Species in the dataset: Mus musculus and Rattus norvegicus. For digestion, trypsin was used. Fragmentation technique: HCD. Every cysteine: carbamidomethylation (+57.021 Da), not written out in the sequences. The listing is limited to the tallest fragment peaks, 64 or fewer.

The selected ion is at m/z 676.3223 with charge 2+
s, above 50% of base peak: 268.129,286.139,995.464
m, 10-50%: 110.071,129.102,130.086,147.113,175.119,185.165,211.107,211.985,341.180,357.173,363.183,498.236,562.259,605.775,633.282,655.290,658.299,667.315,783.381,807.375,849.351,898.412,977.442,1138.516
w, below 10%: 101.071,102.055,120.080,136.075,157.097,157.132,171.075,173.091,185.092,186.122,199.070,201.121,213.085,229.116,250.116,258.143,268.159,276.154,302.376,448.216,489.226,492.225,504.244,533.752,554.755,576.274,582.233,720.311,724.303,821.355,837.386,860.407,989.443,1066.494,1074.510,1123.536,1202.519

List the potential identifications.
[Formyl]-ISGAPDKYESEK [highly likely, 90%]

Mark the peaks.
y1 = 147.113; y2 = 276.154; y3 = 363.183; y4 = 492.225; y5 = 655.290; y6 = 783.381; y7 = 898.412; y8 = 995.464; y8^2 = 498.236; y9 = 1066.494; y9^2 = 533.752; y10 = 1123.536; y10^2 = 562.259; y11^2 = 605.775; b2 = 229.116; b3 = 286.139; b4 = 357.173; b8 = 860.407; b9 = 989.443; y1-H2O = 129.102; y1-NH3 = 130.086; y8-H2O = 977.442; y8-H2O^2 = 489.226; b2-H2O = 211.107; b3-H2O = 268.129; a2 = 201.121; a3 = 258.143; precursor-H2O^2 = 667.315; PD-CO internal = 185.092; PD internal = 213.085; PDK internal = 341.180; PDKY internal = 504.244; PDKYE internal = 633.282; PDKYES internal = 720.311; Imm-E = 102.055; Imm-Y = 136.075